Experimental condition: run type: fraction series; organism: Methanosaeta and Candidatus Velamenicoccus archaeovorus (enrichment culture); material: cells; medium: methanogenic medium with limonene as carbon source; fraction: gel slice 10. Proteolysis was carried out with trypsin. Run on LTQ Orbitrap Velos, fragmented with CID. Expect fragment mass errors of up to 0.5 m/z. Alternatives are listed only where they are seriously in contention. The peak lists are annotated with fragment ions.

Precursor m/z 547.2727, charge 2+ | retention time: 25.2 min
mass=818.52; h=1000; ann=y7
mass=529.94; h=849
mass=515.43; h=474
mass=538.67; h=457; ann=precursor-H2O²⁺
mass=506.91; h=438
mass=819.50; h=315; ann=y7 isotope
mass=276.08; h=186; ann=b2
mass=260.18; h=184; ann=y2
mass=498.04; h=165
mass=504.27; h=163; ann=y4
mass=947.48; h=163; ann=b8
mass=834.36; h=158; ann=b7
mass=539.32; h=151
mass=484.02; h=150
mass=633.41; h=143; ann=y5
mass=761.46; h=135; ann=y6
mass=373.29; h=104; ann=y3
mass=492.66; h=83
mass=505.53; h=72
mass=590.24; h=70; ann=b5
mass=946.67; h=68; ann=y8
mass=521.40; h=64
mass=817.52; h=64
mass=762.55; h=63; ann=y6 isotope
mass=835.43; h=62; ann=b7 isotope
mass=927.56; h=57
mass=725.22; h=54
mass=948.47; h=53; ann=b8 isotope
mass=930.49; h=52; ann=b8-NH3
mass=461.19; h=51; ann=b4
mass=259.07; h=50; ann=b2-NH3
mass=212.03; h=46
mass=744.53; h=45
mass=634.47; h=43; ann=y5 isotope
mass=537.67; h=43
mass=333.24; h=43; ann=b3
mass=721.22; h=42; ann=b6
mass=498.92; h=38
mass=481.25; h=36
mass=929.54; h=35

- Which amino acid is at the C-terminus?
  Lysine, K.

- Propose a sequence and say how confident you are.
  M[+15.9949]QGQEMILK
Estimated confidence: 0.99

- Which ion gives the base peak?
  m/z 818.52 is y7: the last 7 residues (GQEMILK), charge 1+.

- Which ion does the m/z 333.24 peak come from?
  The peak at m/z 333.24 is the ion b3, which here means the first 3 residues (MQG), charge 1+.